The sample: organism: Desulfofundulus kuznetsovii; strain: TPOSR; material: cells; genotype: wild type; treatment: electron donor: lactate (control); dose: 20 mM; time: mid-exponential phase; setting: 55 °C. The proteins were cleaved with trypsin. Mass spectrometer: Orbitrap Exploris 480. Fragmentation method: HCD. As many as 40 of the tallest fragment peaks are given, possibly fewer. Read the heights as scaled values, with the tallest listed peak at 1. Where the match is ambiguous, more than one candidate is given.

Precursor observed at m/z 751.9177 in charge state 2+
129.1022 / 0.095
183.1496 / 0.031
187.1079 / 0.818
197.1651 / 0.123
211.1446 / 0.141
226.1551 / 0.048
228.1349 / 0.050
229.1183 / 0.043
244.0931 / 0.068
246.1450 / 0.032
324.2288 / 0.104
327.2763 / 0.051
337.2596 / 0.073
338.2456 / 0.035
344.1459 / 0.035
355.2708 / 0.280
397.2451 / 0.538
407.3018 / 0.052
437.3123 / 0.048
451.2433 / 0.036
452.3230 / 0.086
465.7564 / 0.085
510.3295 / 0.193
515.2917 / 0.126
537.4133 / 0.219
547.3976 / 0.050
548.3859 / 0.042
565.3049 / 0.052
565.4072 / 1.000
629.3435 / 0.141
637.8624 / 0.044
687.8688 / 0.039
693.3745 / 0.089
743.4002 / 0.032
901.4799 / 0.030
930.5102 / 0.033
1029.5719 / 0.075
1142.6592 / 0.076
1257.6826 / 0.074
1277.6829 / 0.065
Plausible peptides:
1. KPPIIDHEVIDQV 99%
Elemental formula: C68H111N17O21
Bonds covered: 7 of 12
Termini: one end was not made by the enzyme
Order not fixed by the main ion series: P3-E8
What each peak is: 246.1450 y2 | 1277.6829 y11 | 687.8688 y12^2 | 226.1551 b2 | 930.5102 b8 | 465.7564 b8^2 | 1029.5719 b9 | 515.2917 b9^2 | 1142.6592 b10 | 1257.6826 b11 | 629.3435 b11^2 | 693.3745 b12^2 | 228.1349 y2-H2O | 229.1183 y2-NH3 | 344.1459 y3-NH3 | 743.4002 precursor-NH3^2